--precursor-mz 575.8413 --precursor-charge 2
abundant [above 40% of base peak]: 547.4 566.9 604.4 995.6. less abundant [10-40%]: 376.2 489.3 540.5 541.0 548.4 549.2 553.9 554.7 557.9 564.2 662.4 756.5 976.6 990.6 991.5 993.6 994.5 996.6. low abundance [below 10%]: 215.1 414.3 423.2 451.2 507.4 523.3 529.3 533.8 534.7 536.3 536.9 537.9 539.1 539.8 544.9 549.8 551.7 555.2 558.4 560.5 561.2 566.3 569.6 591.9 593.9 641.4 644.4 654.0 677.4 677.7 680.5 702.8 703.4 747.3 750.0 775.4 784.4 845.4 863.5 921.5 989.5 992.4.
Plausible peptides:
#1 (tmtpro)-ALDGTTIR, firm
PTMs: a TMTpro tag on the N-terminus | Molecular formula: C43[13C]7H88N12[15N]2O16 | Intensity explained: 40% | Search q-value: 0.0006 | Protein: Putative secreted protein (KY5_2480, A0A291Q7H2) | Location: 192-199 | Organism: Streptomyces formicae | Residues whose order the peaks leave open: G4-T6
Peak assignments: 376.2 [b1], 489.3 [b2], 529.3 [y5-H2O], 547.4 [y5], 548.4 [y5+i], 566.9 [parent-H2O²⁺], 604.4 [b3], 662.4 [y6], 775.4 [y7], 845.4 [b6-H2O], 863.5 [b6], 976.6 [b7]

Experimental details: Sample: Streptomyces formicae. Sample details: material: whole-cell biomass; medium: SFM agar; time: 5 days growth. The digest was prepared with trypsin. How were the spectra acquired? On Orbitrap Eclipse, using CID. Expect fragment mass errors of up to 0.5 m/z.